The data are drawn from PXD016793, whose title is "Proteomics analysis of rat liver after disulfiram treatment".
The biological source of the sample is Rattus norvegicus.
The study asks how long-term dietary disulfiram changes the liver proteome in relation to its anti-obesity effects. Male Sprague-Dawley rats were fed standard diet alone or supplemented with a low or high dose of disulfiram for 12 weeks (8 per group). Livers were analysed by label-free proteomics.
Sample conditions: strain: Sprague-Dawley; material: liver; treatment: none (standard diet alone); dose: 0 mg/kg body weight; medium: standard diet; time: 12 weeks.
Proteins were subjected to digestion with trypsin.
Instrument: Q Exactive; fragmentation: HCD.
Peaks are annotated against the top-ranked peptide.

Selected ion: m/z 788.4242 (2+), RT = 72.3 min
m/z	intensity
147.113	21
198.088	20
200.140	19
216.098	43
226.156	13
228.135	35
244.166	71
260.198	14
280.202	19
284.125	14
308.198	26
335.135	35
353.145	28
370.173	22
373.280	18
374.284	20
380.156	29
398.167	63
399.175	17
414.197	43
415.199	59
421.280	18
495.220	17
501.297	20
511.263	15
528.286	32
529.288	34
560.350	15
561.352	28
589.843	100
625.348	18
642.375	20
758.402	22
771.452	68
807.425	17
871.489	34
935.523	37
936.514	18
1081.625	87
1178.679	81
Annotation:
147.113: y1
244.166: y2
758.402: y6
871.489: y7
1081.625: y9
1178.679: y10
589.843: y10^2+
284.125: b3
398.167: b4
495.220: b5
226.156: y2-H2O
380.156: b4-H2O
370.173: a4
198.088: int TN-H2O
216.098: int TN
308.198: int PPI
421.280: int PPII
Peptide: [Glu->pyro-Glu]-EATNPPIIQEEKPK
Reliability: 65%
Next best: another sequence or form, probability 35%